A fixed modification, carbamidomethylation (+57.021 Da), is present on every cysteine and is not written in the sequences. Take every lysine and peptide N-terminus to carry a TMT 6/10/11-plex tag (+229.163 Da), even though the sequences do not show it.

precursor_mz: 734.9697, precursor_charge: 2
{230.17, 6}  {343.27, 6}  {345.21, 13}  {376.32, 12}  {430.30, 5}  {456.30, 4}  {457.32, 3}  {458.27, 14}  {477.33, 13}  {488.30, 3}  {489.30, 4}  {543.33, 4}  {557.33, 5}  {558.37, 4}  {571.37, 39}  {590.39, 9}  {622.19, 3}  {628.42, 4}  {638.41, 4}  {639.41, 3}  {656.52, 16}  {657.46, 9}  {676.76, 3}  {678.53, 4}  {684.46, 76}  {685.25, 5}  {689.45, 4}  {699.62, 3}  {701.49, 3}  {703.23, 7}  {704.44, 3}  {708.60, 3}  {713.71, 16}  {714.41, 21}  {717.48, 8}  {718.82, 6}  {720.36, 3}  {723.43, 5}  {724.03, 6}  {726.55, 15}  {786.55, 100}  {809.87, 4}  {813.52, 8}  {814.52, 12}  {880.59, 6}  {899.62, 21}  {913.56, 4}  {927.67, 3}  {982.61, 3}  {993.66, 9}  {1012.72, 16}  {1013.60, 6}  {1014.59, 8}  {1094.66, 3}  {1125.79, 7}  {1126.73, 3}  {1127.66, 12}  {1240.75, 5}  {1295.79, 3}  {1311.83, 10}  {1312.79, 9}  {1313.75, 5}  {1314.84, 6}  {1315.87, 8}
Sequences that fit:
#1 LLTVPVETVLR 0.90
Mods: only the fixed ones
Molecular formula: C65[13C]4H122N15[15N]O18
Explained intensity: 9%
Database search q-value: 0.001
From protein: snRNA-activating protein complex subunit 4 (SNAPC4, Q5SXM2)
Taxon: Homo sapiens
Precursor neutral mass: 1467.925 Da
Peak assignments: b1+ at 343.27, b2+ at 456.30, y4+ at 488.30, b3+ at 557.33, a4+ at 628.42, b4-H2O+ at 638.41, b4+ at 656.52, b4+ iso1 at 657.46, y7+ at 813.52

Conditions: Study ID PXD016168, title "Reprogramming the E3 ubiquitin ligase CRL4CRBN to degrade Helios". The sample was sourced from Homo sapiens. Sample conditions: run type: fraction series; strain: Jurkat; material: cells; health: T-cell acute lymphoblastic leukemia cell line; time: 4 hours; tmt channels: vehicle (DMSO) x3, ALV1 1 µM, ALV2 1 µM; fraction: 3. The proteins underwent trypsin digestion. How were the spectra acquired? On Orbitrap Fusion Lumos, using CID. Fragments were measured at unit resolution, so match them within 0.5 m/z.